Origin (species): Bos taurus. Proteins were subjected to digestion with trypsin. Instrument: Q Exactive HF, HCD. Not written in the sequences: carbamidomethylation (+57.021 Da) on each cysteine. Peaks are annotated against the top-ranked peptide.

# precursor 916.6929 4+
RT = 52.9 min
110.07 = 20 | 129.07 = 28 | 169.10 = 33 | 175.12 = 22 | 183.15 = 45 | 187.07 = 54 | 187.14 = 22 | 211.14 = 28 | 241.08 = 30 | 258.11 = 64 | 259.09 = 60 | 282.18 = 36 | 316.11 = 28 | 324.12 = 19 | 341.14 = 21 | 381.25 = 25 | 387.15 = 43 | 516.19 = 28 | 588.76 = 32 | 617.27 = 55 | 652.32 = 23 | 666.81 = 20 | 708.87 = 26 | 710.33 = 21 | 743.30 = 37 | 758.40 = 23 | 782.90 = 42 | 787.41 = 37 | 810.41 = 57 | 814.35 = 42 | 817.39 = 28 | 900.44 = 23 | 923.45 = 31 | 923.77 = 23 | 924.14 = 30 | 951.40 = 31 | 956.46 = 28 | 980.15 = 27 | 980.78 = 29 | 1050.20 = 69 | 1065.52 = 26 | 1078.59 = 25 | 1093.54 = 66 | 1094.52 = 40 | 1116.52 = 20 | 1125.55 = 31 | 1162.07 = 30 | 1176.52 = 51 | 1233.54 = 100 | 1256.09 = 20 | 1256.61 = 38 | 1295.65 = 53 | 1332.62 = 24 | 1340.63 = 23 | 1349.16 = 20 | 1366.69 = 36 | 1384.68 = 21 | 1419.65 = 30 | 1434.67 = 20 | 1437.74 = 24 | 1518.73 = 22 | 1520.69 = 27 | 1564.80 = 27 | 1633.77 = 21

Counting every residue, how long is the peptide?
Peptide length = 35 residues.

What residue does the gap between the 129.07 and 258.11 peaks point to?
Peak-to-peak difference 129.04; matches glutamate (E), residue mass 129.04.

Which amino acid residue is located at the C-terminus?
R (arginine).

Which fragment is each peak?
1233.54: y11
1050.20: y30³⁺
1093.54: y21²⁺
258.11: b3
259.09: internal EE
617.27: y11²⁺
187.07: internal GE
1176.52: y10
183.15: internal PL-CO
387.15: b4
814.35: y7
743.30: y6
282.18: internal PLA
169.10: internal PA
588.76: y10²⁺
951.40: y8
923.45: y17²⁺
1162.07: y22²⁺
1419.65: y13
241.08: internal EE-H2O
211.14: internal PL
817.39: y15²⁺
516.19: b5
129.07: b2
316.11: internal GEE
956.46: y27³⁺
1520.69: y14
980.15: y28³⁺
381.25: internal PLAV
1332.62: y12
1340.63: y25-NH3²⁺
175.12: y1
1384.68: y26²⁺
341.14: internal GPAD
1633.77: y15
710.33: y13²⁺
1349.16: y25²⁺
110.07: Imm-H
1256.09: y24²⁺
666.81: y12²⁺

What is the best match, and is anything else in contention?
AGEEEPLAVAWSTHGPADLVLTSVGPQHAGTYSCR
Assignment confidence: 99%

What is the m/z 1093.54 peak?
m/z 1093.54 corresponds to y21²⁺, i.e. the last 21 residues (GPADLVLTSVGPQHAGTYSCR), charge 2+.

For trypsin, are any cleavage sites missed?
Missed sites: 0.

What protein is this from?
Alpha-1B-glycoprotein (A1BG, Q2KJF1), residues 445 to 479.